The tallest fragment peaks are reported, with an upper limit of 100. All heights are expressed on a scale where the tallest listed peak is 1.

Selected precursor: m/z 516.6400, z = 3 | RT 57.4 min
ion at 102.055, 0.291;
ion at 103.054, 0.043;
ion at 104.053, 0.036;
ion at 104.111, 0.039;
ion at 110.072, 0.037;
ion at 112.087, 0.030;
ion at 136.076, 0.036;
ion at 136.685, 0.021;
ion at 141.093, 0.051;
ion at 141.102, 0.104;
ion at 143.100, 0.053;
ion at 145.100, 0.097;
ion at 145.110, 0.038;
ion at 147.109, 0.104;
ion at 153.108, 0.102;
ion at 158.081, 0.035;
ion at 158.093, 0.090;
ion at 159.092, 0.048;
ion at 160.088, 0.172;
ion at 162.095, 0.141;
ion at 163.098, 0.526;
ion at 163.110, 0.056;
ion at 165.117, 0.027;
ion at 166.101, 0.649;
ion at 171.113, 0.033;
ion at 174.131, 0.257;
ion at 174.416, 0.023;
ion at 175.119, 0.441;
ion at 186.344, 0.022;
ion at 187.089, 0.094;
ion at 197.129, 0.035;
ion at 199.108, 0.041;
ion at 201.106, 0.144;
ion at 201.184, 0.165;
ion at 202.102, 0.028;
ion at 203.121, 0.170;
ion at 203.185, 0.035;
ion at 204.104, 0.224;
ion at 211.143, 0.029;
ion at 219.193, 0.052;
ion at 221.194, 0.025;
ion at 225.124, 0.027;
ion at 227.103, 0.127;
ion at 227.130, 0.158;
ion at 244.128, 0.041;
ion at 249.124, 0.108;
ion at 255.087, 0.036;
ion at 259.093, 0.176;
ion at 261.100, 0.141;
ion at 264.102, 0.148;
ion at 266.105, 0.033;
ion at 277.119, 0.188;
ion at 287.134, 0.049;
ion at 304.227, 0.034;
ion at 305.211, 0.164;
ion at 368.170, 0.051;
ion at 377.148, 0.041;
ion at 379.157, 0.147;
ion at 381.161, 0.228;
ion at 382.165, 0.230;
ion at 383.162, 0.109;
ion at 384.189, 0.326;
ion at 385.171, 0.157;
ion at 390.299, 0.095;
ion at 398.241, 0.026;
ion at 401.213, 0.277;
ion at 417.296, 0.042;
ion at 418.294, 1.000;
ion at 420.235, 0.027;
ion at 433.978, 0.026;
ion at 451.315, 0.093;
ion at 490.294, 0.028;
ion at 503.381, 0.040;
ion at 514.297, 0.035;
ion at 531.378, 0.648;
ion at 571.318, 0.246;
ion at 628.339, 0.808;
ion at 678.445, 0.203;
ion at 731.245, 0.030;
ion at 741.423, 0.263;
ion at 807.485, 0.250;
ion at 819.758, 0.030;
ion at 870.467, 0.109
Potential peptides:
  [iTRAQ8plex]-LIFELGGLPER	55%
  [iTRAQ8plex]-LLFELGGLPER	40%
I/L variants: identical fragment masses.
Observed mass: 1546.898 Da
Peak labels, assuming the first: 418.294 (b1), 628.339 (y6), 531.378 (b2), 175.119 (y1), 384.189 (y3-NH3), 102.055 (Imm-E), 401.213 (y3), 741.423 (y7), 807.485 (b4), 571.318 (y5), 678.445 (b3), 277.119 (int FE), 305.211 (tag ion), 227.103 (int PE), 870.467 (y8), 249.124 (int FE-CO), 390.299 (a1), 158.093 (y1-NH3), 287.134 (y2-NH3), 199.108 (int PE-CO), 503.381 (a2), 514.297 (y4), 171.113 (int LG), 112.087 (Imm-R-NH3), 211.143 (int LP)

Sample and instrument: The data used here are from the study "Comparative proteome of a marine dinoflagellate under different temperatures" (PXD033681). Taxonomy: Prorocentrum donghaiense. Sample details: material: cells; medium: K medium in filtered seawater (30 psu); itraq mix: 19, 22, 25 and 28 °C, two biological replicates each. The digest was prepared with trypsin. The measurements used Q Exactive as the mass spectrometer and HCD for fragmentation.